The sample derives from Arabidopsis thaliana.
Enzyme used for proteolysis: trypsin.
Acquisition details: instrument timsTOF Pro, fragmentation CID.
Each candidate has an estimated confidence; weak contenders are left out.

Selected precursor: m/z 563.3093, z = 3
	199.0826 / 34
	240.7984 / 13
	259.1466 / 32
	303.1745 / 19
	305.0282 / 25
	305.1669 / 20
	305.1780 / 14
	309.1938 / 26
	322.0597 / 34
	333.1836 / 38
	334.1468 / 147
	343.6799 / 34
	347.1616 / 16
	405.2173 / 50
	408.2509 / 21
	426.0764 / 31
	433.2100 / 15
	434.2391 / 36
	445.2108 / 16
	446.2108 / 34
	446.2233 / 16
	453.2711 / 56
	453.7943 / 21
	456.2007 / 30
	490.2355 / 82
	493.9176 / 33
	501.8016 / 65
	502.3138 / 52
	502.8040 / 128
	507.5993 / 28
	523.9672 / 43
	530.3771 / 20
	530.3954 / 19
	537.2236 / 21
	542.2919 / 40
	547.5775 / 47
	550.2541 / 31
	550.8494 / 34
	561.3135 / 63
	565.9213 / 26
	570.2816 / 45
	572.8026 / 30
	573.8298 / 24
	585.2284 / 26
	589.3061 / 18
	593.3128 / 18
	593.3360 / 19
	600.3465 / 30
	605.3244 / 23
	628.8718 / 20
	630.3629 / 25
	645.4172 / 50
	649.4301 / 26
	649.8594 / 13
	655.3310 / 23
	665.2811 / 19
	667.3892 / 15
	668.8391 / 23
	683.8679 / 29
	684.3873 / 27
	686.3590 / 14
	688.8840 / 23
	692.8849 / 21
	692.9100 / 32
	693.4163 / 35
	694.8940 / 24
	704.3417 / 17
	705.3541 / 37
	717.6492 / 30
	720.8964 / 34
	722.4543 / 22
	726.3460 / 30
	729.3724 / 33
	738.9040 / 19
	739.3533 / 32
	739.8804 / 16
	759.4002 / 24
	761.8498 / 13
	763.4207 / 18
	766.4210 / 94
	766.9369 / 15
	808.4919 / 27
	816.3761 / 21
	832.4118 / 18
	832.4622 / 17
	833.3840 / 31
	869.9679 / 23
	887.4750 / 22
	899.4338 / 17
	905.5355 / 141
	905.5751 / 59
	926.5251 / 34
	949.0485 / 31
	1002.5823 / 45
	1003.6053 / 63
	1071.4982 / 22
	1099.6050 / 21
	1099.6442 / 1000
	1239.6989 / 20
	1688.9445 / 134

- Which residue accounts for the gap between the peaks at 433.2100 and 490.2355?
  For a gap of 57.0255, the match is glycine (G), with residue mass 57.0215.

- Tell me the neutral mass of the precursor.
  1686.906 Da = 3 × (m/z − 1.00728).

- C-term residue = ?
  Arginine (R)

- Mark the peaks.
  y(4) 530.3771, y(5) 645.4172, y(6) 808.4919, y(7) 905.5355, y(7) 2+ 453.2711, y(8) 1002.5823, y(8) 2+ 501.8016, y(9) 1099.6442, y(12) 2+ 692.8849, y(13) 2+ 766.4210, b(3) 433.2100, b(4) 490.2355, b(5) 589.3061, b(6) 686.3590, y(12)-H2O 2+ 683.8679, y(12)-NH3 2+ 684.3873, a(3) 405.2173, a(5) 561.3135

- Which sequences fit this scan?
  #1 [Carbamidomethyl]-VFEGVPPPYDKVKR [0.85]
#2 something unlisted [0.15]

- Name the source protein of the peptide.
  Large ribosomal subunit protein uL13y (RPL13AB, Q9LRX8), residues 109 to 122.

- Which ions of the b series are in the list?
  b3, b4, b5 and b6.

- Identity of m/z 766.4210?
  Peak at m/z 766.4210, assigned y(13) 2+: the last 13 residues (FEGVPPPYDKVKR), charge 2+.

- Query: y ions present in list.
  y4, y5, y6, y7, y8, y9, y12 and y13.